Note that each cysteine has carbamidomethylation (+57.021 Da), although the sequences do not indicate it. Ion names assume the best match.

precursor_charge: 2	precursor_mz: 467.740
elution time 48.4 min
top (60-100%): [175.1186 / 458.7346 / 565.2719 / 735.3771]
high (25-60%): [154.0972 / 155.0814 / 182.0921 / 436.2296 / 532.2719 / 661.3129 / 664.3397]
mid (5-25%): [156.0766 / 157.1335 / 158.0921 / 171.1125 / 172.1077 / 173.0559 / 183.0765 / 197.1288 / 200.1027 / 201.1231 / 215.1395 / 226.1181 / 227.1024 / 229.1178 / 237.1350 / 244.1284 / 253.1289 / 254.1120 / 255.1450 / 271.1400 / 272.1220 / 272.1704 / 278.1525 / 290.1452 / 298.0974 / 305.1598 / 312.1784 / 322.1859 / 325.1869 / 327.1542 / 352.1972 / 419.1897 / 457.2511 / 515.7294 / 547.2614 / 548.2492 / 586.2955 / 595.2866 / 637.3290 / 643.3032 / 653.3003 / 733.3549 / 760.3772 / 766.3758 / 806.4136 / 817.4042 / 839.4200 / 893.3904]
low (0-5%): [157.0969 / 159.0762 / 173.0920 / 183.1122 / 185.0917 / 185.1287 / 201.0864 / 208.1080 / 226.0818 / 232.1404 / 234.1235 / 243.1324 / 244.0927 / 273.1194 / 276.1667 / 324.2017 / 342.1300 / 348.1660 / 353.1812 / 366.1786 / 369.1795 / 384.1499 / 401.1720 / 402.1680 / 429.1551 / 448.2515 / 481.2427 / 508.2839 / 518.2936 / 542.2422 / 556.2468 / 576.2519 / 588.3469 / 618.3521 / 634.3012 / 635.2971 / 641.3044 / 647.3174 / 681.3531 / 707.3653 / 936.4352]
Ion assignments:
y1 +R 175.1186
y2 +F 322.1859
y3 +N 436.2296
y4 +E 565.2719
y5 +V 664.3397
y6 +A 735.3771
y7 +A 806.4136
b2 +QA 200.1027
b3 +A 271.1400
y1-NH3 158.0921
y2-NH3 305.1598
y4-H2O 547.2614
y4-NH3 548.2492
y5-NH3 647.3174
b2-H2O 182.0921
b2-NH3 183.0765
b3-H2O 253.1289
b3-NH3 254.1120
b4-H2O 352.1972
b4-NH3 353.1812
b5-H2O 481.2427
b6-H2O 595.2866
a2 172.1077
precursor-H2O++ 458.7346
internal AV 171.1125
internal VE-CO 201.1231
internal EN-H2O 226.0818
internal VE 229.1178
internal EN 244.0927
Rank 1: QAAVENFR (high, 99%)
Modifications: none; Explained intensity: 52%; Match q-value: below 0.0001; Protein: Sarcosine oxidase, alpha subunit family (SPO1746, Q5LSM1); Species: Ruegeria pomeroyi; Neutral mass: 933.465 Da; Order taken from the database: none
Likely interfering peptide: AAEVHCFEANPR [z=3] - b3 272.1220, y2 272.1704, y4 457.2511, y5 586.2955, y7 893.3904

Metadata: Species listed for the study: Alteromonas macleodii and Ruegeria pomeroyi DSS-3. The digest was prepared with trypsin. MS used: Orbitrap Fusion.